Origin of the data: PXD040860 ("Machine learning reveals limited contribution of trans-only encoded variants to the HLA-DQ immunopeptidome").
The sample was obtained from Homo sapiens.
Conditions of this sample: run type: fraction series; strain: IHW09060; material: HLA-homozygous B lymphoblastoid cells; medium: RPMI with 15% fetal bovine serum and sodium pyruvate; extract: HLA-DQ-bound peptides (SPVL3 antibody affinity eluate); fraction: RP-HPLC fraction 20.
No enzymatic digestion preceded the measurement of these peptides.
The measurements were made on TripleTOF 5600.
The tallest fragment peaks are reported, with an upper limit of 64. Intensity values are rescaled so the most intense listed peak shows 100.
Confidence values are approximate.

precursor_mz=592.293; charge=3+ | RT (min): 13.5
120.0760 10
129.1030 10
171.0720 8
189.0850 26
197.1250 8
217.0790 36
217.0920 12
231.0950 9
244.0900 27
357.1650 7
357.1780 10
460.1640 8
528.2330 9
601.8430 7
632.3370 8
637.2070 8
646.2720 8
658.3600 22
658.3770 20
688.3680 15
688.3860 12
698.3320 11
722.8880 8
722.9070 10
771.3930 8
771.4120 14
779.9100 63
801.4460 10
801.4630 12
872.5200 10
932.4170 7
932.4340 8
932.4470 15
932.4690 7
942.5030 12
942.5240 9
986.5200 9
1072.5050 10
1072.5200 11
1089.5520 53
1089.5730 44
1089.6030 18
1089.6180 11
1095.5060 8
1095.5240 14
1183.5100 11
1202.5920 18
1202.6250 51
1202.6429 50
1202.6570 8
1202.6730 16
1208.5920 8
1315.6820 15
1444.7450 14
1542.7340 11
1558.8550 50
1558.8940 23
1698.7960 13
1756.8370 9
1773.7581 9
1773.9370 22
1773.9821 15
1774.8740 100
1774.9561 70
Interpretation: SENEIICNALQRQKE (secure, 99%)
Theoretical neutral mass: 1773.8679 Da | Matched intensity: 45% | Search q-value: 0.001 | Taxon: Homo sapiens | Order not fixed by the main ion series: S1-E2, Q11-E15
Marked peaks: 189.0850 a2, 217.0790 b2, 357.1780 internal NEI, 460.1640 b4, 601.8430 y10^2+, 658.3600 y11^2+, 688.3680 y5, 722.8880 y12^2+, 771.3930 y13-NH3^2+, 779.9100 y13^2+, 801.4630 y6, 872.5200 y7, 986.5200 y8, 1072.5200 y9-NH3, 1089.5520 y9, 1202.6250 y10, 1315.6820 y11, 1444.7450 y12, 1558.8550 y13, 1774.8740 precursor